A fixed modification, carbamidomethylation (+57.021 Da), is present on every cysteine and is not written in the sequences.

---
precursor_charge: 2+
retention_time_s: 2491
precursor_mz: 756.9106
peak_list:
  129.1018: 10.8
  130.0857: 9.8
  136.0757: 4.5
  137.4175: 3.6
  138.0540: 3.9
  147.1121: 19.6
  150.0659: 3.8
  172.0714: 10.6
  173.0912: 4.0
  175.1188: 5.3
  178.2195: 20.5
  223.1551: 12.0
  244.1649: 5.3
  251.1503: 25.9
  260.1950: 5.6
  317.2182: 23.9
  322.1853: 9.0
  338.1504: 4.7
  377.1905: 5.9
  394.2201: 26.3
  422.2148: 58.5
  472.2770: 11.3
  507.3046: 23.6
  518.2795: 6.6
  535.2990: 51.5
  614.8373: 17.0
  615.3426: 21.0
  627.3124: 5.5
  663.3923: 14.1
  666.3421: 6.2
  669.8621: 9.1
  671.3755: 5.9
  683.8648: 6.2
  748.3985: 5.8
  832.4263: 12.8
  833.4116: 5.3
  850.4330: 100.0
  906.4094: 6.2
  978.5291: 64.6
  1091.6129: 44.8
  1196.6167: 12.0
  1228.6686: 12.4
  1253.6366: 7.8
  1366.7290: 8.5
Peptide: GNIHLKPSFSDGLK
Confidence: firm, 99%
Also possible: n/a
PTMs: none | Molecular formula: C68H109N19O20 | Intensity explained: 88% | Backbone bonds with an ion: 10 of 13 | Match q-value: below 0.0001 | Measured neutral mass: 1511.807 Da
Peaks accounted for: 129.1018 (y1-H2O), 130.0857 (y1-NH3), 147.1121 (y1), 172.0714 (b2), 223.1551 (internal IH-CO), 251.1503 (internal IH), 260.1950 (y2), 317.2182 (y3), 377.1905 (y7(2+)), 394.2201 (a4), 422.2148 (b4), 507.3046 (a5), 518.2795 (b5-NH3), 535.2990 (b5), 614.8373 (y11(2+)), 615.3426 (y11(2+) iso1), 627.3124 (b12(2+)), 663.3923 (b6), 666.3421 (y6), 671.3755 (y12(2+)), 683.8648 (b13(2+)), 748.3985 (precursor-NH3(2+)), 832.4263 (y8-H2O), 833.4116 (y8-NH3), 850.4330 (y8), 978.5291 (y9), 1091.6129 (y10), 1196.6167 (b11), 1228.6686 (y11), 1253.6366 (b12), 1366.7290 (b13)

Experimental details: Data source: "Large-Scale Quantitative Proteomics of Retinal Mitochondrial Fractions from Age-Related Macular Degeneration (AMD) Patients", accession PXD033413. The biological material was derived from Homo sapiens. Sample details: material: retinal pigment epithelium, organelle-enriched fraction; clinical group: no AMD (Minnesota Grading System stage 1). Protein digestion was performed with trypsin. Source instrument: Orbitrap Fusion Lumos.